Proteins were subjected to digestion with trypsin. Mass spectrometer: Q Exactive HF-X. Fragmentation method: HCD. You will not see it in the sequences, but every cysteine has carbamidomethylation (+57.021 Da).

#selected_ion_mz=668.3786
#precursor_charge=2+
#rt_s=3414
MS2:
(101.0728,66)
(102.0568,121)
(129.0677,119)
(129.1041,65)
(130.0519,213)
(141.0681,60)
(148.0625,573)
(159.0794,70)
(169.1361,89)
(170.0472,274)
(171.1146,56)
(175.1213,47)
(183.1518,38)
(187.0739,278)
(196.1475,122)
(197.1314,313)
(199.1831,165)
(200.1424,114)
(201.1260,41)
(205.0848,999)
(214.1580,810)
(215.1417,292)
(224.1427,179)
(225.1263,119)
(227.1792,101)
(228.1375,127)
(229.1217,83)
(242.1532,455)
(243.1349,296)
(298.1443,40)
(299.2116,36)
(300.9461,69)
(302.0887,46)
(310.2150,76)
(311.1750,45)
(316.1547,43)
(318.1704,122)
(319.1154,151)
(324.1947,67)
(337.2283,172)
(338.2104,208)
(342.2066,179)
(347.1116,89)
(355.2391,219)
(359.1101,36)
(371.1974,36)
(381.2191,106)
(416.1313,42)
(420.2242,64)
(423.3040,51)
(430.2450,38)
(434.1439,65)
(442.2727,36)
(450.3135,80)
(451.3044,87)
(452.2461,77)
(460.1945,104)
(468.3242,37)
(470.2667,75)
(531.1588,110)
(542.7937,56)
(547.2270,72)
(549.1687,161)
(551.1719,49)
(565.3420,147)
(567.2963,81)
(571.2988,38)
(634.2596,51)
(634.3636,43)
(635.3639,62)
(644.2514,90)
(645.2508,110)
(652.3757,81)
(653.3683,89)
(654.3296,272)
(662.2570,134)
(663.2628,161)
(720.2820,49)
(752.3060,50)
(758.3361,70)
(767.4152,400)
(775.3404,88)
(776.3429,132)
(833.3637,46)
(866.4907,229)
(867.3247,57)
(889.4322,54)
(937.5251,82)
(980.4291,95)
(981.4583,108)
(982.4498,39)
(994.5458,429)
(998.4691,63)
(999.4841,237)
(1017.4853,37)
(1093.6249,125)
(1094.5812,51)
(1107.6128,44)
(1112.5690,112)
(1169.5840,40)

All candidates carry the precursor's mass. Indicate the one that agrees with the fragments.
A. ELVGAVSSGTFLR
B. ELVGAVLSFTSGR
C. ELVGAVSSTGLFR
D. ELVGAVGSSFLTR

Choice B, ELVGAVLSFTSGR. Matching b and y ions: 7 for A, 10 for B, 7 for C and 7 for D.

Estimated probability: 99%
Identified fragments:
mz,ion
175.12,y1
420.22,y4
567.30,y5
654.33,y6
767.42,y7
866.49,y8
937.53,y9
994.55,y10
1093.62,y11
243.13,b2
342.21,b3
470.27,b5
225.13,b2-18
324.19,b3-18
381.22,b4-18
102.06,a1
215.14,a2
442.27,a5
228.14,internal VGA